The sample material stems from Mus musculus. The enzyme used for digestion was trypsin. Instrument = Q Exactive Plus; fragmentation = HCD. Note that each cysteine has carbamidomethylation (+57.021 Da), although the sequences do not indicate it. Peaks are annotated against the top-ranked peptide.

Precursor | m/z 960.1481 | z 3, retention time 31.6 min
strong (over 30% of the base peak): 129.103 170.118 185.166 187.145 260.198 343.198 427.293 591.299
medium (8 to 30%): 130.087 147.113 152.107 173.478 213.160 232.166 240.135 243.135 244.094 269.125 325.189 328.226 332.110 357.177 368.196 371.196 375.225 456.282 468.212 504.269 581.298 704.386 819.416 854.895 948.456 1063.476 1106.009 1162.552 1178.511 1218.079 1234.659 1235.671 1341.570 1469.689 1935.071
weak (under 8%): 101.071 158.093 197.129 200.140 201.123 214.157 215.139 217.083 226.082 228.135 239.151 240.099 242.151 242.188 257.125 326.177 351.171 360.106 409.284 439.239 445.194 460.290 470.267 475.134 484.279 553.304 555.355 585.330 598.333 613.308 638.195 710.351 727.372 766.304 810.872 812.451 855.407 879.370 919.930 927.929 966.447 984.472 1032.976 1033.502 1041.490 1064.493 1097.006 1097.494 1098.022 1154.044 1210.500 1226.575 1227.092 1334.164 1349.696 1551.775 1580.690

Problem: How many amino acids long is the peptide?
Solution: The peptide is 23 residues long.

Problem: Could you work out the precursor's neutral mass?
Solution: 2877.422 Da, calculated as (m/z − 1.00728) × 3.

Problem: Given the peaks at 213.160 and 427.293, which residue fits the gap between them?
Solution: Taking the difference yields 214.133, in agreement with lysine (K) with hydroxyisobutyrylation, residue mass 214.132.

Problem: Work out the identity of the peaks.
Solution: 147.113 y1, 260.198 y2, 375.225 y3, 504.269 y4, 591.299 y5, 704.386 y6, 819.416 y7, 948.456 y8, 1063.476 y9, 1178.511 y10, 1341.570 y11, 1469.689 y12, 927.929 y15^2, 984.472 y16^2, 1041.490 y17^2, 1106.009 y18^2, 1162.552 y19^2, 1226.575 y20^2, 213.160 b2, 427.293 b3, 555.355 b4, 129.103 y1-H2O, 130.087 y1-NH3, 242.188 y2-H2O, 1580.690 y13-NH3, 854.895 y14-NH3^2, 1032.976 y17-NH3^2, 1097.006 y18-H2O^2, 1097.494 y18-NH3^2, 1154.044 y19-NH3^2, 1218.079 y20-NH3^2, 409.284 b3-H2O, 185.166 a2, 332.110 internal SED, 357.177 internal LEN, 360.106 internal DDE, 371.196 internal QLE, 445.194 internal EDIS, 456.282 internal LK[hydroxyisobutyryl]Q, 475.134 internal DDED, 585.330 internal K[hydroxyisobutyryl]QLE, 101.071 Q immonium

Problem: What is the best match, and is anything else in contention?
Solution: VLK[hydroxyisobutyryl]QLENLEQQKYDDEDISEDIK
How sure: 90%
Could also be: none in contention

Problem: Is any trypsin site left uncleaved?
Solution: Total missed: 1 (after K12).

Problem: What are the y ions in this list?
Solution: y1, y2, y3, y4, y5, y6, y7, y8, y9, y10, y11, y12, y15, y16, y17, y18, y19 and y20.

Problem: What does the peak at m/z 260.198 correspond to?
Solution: At m/z 260.198: y2, corresponding to the last 2 residues (IK), charge 1+.

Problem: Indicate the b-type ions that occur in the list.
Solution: b2, b3 and b4.